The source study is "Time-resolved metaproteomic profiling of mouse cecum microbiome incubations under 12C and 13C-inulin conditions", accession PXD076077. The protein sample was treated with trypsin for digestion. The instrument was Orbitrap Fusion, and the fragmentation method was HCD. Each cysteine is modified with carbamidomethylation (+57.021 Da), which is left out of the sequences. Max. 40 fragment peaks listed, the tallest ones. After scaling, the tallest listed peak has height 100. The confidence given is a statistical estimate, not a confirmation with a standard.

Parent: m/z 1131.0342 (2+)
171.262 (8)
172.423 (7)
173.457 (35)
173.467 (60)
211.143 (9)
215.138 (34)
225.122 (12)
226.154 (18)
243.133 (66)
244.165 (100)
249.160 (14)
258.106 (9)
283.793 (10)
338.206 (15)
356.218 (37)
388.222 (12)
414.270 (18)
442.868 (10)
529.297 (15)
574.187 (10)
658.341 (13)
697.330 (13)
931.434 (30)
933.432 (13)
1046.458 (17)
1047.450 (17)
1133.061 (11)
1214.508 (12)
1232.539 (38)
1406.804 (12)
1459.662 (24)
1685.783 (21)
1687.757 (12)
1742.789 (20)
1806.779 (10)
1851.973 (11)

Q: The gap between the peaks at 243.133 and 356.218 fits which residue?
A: The match is leucine or isoleucine (L/I): gap 113.085, residue mass 113.084.

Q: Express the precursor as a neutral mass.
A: 2260.054 Da, i.e. (m/z − 1.00728) × 2.

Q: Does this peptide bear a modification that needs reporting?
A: Yes. Present: deamidation on N17.

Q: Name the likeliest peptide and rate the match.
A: EILYGPEGGLWDGTDEN[Deamidated]GIPK (99%)

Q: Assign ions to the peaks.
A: 211.143 (int. IP) | 215.138 (a2) | 225.122 (b2-18) | 226.154 (y2-18) | 243.133 (b2) | 244.165 (y2) | 338.206 (b3-18) | 356.218 (b3) | 414.270 (y4) | 529.297 (y5) | 658.341 (y6) | 931.434 (y9) | 1046.458 (y10) | 1232.539 (y11) | 1459.662 (y14) | 1742.789 (y17)

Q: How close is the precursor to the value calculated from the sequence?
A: Using the theoretical m/z of 1131.0341, one obtains an error of +0.1 ppm.